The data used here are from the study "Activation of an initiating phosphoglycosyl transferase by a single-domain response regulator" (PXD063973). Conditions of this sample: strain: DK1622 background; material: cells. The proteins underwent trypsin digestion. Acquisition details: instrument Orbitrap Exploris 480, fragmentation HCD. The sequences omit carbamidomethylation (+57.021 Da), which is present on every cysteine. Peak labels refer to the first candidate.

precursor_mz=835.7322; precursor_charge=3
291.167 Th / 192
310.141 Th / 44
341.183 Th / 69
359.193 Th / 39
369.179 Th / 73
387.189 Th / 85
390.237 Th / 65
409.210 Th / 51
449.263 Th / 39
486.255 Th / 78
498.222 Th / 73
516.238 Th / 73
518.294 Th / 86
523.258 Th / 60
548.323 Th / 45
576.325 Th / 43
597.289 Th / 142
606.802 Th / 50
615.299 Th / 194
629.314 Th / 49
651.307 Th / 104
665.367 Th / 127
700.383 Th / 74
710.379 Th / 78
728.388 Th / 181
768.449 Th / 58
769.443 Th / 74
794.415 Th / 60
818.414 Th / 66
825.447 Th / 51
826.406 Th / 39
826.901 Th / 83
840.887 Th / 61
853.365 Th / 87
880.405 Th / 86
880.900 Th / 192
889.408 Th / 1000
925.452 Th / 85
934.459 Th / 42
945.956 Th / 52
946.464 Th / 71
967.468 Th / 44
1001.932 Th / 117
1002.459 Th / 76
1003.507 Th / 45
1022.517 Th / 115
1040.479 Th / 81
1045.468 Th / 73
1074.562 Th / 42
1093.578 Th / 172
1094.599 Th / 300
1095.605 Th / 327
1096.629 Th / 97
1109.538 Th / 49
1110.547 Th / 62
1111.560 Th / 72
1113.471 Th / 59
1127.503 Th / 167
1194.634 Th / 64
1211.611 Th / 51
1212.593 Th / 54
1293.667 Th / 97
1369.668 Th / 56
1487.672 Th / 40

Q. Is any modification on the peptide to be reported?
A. No, none to report.

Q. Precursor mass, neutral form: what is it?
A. 2504.175 Da; that is (m/z − 1.00728) times 3.

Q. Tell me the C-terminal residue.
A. Lysine, i.e. K.

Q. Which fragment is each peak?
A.
291.167  y3 +SGK
390.237  y4 +V
518.294  y6 +GA
665.367  y7 +F
794.415  y8 +E
925.452  y9 +M
1040.479  y10 +D
1127.503  y11 +S
840.887  y16^2
889.408  y17^2 +P
945.956  y18^2 +L
387.189  b4
516.238  b5 +E
615.299  b6 +V
728.388  b7 +L
825.447  b8 +P
880.405  y17-18^2
880.900  y17-17^2
369.179  b4-18
498.222  b5-18
597.289  b6-18
710.379  b7-18
359.193  a4
310.141  internal-PPD
409.210  internal-PPDV
523.258  internal-PPDVN
946.464  y18^2 13C

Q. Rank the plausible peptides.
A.
  ESGLEVLPPDVNQSDMEFGAVSGK: 99%

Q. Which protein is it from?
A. DNA polymerase III subunit alpha (dnaE, Q1D042), residues 809 to 832.

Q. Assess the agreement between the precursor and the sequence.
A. Theoretical m/z 835.7320; mass error +0.3 ppm.

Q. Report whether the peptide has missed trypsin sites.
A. Missed cleavages: none.